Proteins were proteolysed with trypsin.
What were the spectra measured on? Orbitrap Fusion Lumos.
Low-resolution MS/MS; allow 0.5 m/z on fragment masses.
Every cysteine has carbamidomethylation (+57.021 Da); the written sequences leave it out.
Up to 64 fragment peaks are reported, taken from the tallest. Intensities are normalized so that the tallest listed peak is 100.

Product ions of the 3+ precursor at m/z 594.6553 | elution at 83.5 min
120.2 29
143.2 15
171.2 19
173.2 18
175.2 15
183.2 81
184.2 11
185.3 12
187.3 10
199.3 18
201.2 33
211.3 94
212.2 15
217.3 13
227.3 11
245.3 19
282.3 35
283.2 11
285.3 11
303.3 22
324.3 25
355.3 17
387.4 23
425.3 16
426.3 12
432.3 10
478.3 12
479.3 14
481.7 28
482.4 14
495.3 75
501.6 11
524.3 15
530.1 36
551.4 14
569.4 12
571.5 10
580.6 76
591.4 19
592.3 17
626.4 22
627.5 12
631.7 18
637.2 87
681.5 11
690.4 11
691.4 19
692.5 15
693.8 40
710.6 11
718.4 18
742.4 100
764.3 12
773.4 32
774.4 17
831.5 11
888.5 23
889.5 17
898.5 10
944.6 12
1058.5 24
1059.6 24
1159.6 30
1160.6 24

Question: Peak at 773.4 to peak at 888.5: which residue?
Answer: A gap of 115.1 fits aspartate (D), residue mass 115.0.

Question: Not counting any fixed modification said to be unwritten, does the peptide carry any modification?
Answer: None.

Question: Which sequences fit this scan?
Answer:
* LSVPLITGLDFGHEQR	0.99

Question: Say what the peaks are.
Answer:
120.2  immonium F
173.2  a2
175.2  y1
183.2  b2-H2O
201.2  b2
282.3  b3-H2O
303.3  y2
387.4  y6^2 or y10^3
432.3  y3
482.4  a5
495.3  y13^3
501.6  y8^2
530.1  y9^2
569.4  y4
571.5  y10-H2O^2
580.6  y10^2
626.4  y5
627.5  y5+i
637.2  y11^2
693.8  y12^2
742.4  y13^2
773.4  y6
774.4  y6+i
888.5  y7
1058.5  y9
1159.6  y10
1160.6  y10+i

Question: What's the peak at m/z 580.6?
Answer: Peak at m/z 580.6, assigned y10^2: the last 10 residues (TGLDFGHEQR), charge 2+.

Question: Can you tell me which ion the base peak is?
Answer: The peak at m/z 742.4 is the ion y13^2, which here means the last 13 residues (PLITGLDFGHEQR), charge 2+.